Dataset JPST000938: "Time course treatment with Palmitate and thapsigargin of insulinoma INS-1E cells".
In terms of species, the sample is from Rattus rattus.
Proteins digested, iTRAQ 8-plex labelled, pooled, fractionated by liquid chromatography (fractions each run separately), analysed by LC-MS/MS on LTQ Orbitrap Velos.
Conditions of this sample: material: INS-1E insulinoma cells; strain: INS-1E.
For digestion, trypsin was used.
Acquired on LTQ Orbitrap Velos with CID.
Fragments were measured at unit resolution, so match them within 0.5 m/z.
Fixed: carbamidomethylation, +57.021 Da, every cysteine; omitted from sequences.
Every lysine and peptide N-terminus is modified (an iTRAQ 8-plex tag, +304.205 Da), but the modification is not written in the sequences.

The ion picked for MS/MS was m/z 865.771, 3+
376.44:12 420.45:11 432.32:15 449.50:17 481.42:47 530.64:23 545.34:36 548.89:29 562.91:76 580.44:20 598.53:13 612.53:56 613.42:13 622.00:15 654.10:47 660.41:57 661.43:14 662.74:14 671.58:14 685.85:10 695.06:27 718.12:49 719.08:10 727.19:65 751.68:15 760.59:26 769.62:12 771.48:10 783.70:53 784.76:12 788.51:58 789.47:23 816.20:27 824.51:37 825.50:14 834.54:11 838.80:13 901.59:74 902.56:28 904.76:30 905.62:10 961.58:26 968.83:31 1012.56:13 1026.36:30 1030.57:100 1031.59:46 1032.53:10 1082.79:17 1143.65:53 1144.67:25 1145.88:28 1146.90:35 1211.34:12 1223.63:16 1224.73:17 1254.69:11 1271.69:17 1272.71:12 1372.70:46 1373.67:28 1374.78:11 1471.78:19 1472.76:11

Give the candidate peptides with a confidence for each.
{"AAM(ox)TEHYVTQLELQDLQER": "very high"}

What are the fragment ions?
b(1) (376.44); y(3) (432.32); b(6)^2+ (481.42); y(4) (545.34); b(7)^2+ (562.91); b(8)^2+ (612.53); b(9)-H2O^2+ (654.10); y(5) (660.41); y(5) iso1 (661.43); b(10)-H2O^2+ (718.12); b(10)^2+ (727.19); y(6)-NH3 (771.48); b(11)^2+ (783.70); y(6) (788.51); y(6) iso1 (789.47); b(5) (824.51); b(5) iso1 (825.50); y(7) (901.59); y(7) iso1 (902.56); b(13)^2+ (904.76); b(6) (961.58); b(14)^2+ (968.83); y(8)-H2O (1012.56); b(15)^2+ (1026.36); y(8) (1030.57); y(8) iso1 (1031.59); b(16)^2+ (1082.79); y(9) (1143.65); y(9) iso1 (1144.67); b(17)^2+ (1146.90); b(18)^2+ (1211.34); b(8) (1223.63); y(10) (1271.69); y(10) iso1 (1272.71); y(11) (1372.70); y(11) iso1 (1373.67); y(12) (1471.78); y(12) iso1 (1472.76)

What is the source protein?
Spectrin repeat containing nuclear envelope protein 1 (Syne1, A0ABK0LEP2, Rattus norvegicus), residues 3442 to 3460.

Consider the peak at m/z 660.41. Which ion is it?
The annotation at m/z 660.41 is y(5), which stands for the last 5 residues (DLQER), charge 1+.